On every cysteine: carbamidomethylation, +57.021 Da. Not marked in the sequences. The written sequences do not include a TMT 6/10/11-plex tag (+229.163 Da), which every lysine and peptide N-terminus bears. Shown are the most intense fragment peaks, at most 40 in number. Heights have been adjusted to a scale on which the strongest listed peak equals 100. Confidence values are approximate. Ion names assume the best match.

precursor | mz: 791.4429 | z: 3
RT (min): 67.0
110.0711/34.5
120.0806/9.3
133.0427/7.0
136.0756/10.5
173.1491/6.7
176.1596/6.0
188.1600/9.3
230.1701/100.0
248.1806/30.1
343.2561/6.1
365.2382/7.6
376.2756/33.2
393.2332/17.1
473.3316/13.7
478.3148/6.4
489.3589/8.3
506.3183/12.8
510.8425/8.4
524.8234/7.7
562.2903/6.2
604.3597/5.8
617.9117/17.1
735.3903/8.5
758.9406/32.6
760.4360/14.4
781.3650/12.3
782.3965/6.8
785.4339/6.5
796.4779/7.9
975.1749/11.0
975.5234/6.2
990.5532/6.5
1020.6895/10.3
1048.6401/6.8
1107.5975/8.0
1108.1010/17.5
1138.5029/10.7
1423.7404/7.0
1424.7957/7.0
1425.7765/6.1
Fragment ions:
* 133.0427 = immonium C(cam)
* 136.0756 = immonium Y
* 230.1701 = tag ion
* 365.2382 = a1
* 376.2756 = y1
* 393.2332 = b1
* 478.3148 = a2
* 489.3589 = y2
* 506.3183 = b2
* 510.8425 = y5²⁺
* 617.9117 = y7²⁺
* 781.3650 = b4
* 785.4339 = p-H2O³⁺
* 796.4779 = y10²⁺
* 990.5532 = y13²⁺
* 1020.6895 = y5
* 1138.5029 = b7
Likeliest peptide: YICDNQDTISSKLK
Reliability: 0.99
Elemental formula: C95[13C]12H177N22[15N]3O32S
Theoretical neutral mass: 2371.3026 Da
Mass error: +1.8 ppm
Bond coverage: 7 of 13
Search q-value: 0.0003
Protein: Albumin (ALB, P02769)
Protein positions: 286-299
Taxon: Bos taurus
Order taken from the database: C3-D4, N5-D7, T8-I9, S10-K12

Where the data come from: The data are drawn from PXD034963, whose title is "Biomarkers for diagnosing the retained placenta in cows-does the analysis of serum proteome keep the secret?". The sample derives from Bos taurus. Serum proteins (35 µg) reduced with DTT, alkylated with iodoacetamide, acetone-precipitated, trypsin-digested, TMT sixplex labelled with pooled internal standard; nanoLC on C18 50 cm column, 120 min gradient, Q Exactive DDA. Sample conditions: material: serum; time: 12-24 h after calving; mixed groups: retained placenta and physiologic puerperium samples plus pooled internal standard. The proteins were cleaved with trypsin. Recorded on Q Exactive.